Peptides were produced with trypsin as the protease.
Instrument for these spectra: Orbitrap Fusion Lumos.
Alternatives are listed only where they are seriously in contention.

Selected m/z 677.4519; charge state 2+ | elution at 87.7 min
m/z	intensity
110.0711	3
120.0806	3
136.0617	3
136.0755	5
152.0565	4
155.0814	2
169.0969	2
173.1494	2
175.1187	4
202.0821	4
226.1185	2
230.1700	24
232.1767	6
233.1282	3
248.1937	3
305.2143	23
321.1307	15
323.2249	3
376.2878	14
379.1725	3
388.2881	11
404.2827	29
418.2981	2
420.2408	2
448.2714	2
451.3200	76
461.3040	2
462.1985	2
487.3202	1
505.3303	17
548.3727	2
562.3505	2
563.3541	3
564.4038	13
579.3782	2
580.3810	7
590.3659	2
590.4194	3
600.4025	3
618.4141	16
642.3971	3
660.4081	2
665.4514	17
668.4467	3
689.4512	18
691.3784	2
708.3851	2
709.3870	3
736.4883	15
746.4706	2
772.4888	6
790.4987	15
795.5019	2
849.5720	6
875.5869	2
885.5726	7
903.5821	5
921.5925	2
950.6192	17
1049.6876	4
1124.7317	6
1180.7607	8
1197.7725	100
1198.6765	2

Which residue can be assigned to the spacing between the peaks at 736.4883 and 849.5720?
The observed gap, 113.0837, agrees with the residue mass of leucine or isoleucine (L/I), 113.0841.

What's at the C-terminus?
Lysine, symbol K.

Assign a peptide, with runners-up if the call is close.
(tmtpro)-VTLATLK(tmtpro) [very high]

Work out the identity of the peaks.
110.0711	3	?
120.0806	3	?
136.0617	3	?
136.0755	5	?
152.0565	4	?
155.0814	2	?
169.0969	2	?
173.1494	2	?
175.1187	4	?
202.0821	4	?
226.1185	2	?
230.1700	24	?
232.1767	6	?
233.1282	3	?
248.1937	3	?
305.2143	23	tag ion
321.1307	15	?
323.2249	3	?
376.2878	14	a1
379.1725	3	?
388.2881	11	?
404.2827	29	b1
418.2981	2	?
420.2408	2	?
448.2714	2	?
451.3200	76	y1
461.3040	2	?
462.1985	2	?
487.3202	1	b2-H2O
505.3303	17	b2
548.3727	2	?
562.3505	2	?
563.3541	3	?
564.4038	13	y2
579.3782	2	?
580.3810	7	?
590.3659	2	?
590.4194	3	a3
600.4025	3	b3-H2O
618.4141	16	b3
642.3971	3	?
660.4081	2	?
665.4514	17	y3
668.4467	3	p-H2O++
689.4512	18	b4
691.3784	2	?
708.3851	2	?
709.3870	3	?
736.4883	15	y4
746.4706	2	?
772.4888	6	b5-H2O
790.4987	15	b5
795.5019	2	?
849.5720	6	y5
875.5869	2	a6
885.5726	7	b6-H2O
903.5821	5	b6
921.5925	2	?
950.6192	17	y6
1049.6876	4	?
1124.7317	6	?
1180.7607	8	?
1197.7725	100	?
1198.6765	2	?

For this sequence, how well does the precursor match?
Compared with the calculated m/z (677.4517), the error amounts to +0.3 ppm.

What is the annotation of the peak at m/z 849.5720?
m/z 849.5720 is due to y5, that is, the last 5 residues (LATLK), charge 1+.

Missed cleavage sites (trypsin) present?
Zero.

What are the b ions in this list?
b1, b2, b3, b4, b5 and b6.